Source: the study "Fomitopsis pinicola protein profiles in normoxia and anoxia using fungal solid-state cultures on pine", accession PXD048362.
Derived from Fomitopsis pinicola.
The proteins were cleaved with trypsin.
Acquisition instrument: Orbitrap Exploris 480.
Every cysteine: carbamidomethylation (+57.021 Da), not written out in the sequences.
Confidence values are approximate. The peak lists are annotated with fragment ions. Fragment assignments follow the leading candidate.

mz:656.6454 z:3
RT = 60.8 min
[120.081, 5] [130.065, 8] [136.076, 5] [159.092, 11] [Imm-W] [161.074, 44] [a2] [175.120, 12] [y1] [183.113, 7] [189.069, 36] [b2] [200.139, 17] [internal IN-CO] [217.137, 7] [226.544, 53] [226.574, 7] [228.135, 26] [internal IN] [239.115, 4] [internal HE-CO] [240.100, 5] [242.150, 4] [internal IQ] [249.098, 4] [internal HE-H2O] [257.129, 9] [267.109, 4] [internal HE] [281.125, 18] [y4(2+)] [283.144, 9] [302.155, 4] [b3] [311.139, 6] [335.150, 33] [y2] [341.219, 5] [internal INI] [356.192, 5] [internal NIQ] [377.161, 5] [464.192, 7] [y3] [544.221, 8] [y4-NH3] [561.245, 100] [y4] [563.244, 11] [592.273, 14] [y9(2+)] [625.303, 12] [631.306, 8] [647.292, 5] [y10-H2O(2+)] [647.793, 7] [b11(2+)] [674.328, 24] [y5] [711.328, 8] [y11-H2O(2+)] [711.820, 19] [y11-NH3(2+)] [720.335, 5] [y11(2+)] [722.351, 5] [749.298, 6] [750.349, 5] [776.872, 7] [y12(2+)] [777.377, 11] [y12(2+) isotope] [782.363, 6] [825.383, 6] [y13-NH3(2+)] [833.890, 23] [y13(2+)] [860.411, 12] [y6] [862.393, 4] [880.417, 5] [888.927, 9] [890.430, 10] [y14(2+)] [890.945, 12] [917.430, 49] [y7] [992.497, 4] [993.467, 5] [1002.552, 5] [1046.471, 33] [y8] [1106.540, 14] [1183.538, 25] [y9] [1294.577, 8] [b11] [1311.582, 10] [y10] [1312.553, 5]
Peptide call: GMINIQQHEGWLPECR (99%)
PTMs: only the fixed ones
Calculated mass: 1966.9142 Da
Precursor error: +0.1 ppm
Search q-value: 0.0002
Measured neutral mass: 1966.914 Da
Residues whose order the peaks leave open: G1-M2